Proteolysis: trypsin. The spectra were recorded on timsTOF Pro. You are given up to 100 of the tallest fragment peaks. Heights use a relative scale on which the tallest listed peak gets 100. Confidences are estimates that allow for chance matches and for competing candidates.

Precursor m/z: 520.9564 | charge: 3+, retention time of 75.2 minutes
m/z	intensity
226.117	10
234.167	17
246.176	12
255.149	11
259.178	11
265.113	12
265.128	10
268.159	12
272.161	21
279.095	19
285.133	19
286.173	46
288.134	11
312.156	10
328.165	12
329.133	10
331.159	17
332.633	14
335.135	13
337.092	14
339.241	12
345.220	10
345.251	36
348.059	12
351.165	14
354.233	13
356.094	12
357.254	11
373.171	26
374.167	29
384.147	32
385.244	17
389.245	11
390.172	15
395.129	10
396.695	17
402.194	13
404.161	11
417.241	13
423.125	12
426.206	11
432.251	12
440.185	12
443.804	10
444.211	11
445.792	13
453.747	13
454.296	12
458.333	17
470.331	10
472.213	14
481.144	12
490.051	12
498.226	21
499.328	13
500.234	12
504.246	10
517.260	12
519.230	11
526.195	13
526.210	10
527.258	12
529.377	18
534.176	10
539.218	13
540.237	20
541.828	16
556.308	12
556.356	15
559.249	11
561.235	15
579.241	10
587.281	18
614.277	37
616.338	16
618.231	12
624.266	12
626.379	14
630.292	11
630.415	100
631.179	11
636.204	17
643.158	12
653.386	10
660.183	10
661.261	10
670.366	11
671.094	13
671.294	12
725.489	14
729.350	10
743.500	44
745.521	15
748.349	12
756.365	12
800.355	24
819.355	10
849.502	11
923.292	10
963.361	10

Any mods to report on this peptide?
No modification to report.

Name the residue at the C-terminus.
K, lysine.

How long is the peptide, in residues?
Number of residues: 14.

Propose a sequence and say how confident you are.
DKEASTWLTALVVK - very high, 99%

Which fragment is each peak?
* 226.117 = b2-H2O
* 246.176 = y2
* 286.173 = LTA internal
* 345.251 = y3
* 373.171 = b3
* 385.244 = TALV internal
* 426.206 = b4-H2O
* 444.211 = b4
* 458.333 = y4
* 529.377 = y5
* 614.277 = b6-H2O
* 630.415 = y6
* 725.489 = y7-H2O
* 743.500 = y7
* 800.355 = b7-H2O

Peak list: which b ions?
b3 and b4.

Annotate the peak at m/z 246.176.
The annotation at m/z 246.176 is y2, which stands for the last 2 residues (VK), charge 1+.

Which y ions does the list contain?
y2, y3, y4, y5, y6 and y7.